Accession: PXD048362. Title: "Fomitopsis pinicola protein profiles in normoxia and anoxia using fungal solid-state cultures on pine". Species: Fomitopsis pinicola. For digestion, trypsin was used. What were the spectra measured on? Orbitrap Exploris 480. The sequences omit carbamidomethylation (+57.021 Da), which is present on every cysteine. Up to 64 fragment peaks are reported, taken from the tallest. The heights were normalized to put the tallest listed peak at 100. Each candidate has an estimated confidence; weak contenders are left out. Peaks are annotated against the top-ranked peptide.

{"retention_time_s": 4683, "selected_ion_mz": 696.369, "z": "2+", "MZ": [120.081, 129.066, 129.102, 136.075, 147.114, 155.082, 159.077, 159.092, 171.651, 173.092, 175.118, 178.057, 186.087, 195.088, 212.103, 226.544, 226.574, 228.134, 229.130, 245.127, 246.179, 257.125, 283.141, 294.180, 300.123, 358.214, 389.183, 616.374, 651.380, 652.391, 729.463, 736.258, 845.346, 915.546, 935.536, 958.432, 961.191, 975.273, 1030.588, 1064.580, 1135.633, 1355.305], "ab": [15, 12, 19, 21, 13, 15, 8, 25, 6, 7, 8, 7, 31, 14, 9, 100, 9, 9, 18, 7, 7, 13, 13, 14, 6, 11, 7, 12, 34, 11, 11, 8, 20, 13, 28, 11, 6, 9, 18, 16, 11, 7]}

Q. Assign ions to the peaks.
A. 120.081 is F immonium | 129.066 is b(2) | 129.102 is y(1)-H2O | 147.114 is y(1) | 186.087 is b(3) | 229.130 is a(4) | 257.125 is b(4) | 294.180 is y(2) | 358.214 is int LPF | 651.380 is y(5) | 935.536 is y(8) | 1064.580 is y(9) | 1135.633 is y(10)

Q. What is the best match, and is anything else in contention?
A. GAGAAEGNLPFLFK
Assignment confidence: near certain
Probable co-eluting peptide: GHYTEGAELVDSVLDVVRK/3 at m/z 696.36, with 195.088 is b(2) | 616.374 is y(5) | 729.463 is y(6) | 845.346 is b(8) | 958.432 is b(9) | 1030.588 is y(9)